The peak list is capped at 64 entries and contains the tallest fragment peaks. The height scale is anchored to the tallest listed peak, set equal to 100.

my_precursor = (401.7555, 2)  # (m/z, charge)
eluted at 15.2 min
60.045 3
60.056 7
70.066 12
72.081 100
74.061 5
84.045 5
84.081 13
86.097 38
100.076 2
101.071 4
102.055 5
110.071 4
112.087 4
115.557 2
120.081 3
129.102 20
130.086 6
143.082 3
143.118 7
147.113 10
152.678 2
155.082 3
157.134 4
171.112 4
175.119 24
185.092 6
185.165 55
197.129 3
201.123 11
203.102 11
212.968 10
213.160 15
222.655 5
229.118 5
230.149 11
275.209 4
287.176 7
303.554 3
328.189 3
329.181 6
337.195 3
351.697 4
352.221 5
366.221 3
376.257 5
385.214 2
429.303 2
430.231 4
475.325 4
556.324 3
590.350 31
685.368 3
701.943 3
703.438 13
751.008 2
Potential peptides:
- VLDVTKK (high, 99%)
Formula: C36H67N9O11 | Mass error: +0.6 ppm | Backbone bonds with an ion: 6 of 6 | Taxon: Bos taurus | Order not fixed by the main ion series: none
Peak annotations: 72.081 -> imm. V, 74.061 -> imm. T, 84.081 -> imm. K-NH3, 86.097 -> imm. L/I, 129.102 -> y1-H2O, 130.086 -> y1-NH3, 147.113 -> y1, 185.165 -> a2, 201.123 -> int VT, 213.160 -> b2, 229.118 -> int LD, 230.149 -> int TK, 275.209 -> y2, 328.189 -> b3, 352.221 -> y6++, 376.257 -> y3, 475.325 -> y4, 590.350 -> y5, 703.438 -> y6

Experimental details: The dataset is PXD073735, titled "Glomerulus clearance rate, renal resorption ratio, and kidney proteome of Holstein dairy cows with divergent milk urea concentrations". The sample originates from Bos taurus. Experimental condition: strain: German Holstein; material: kidney cortex and medulla; medium: total mixed ration, 15% crude protein. Digestion was done with trypsin. The mass spectrometer was Q Exactive HF.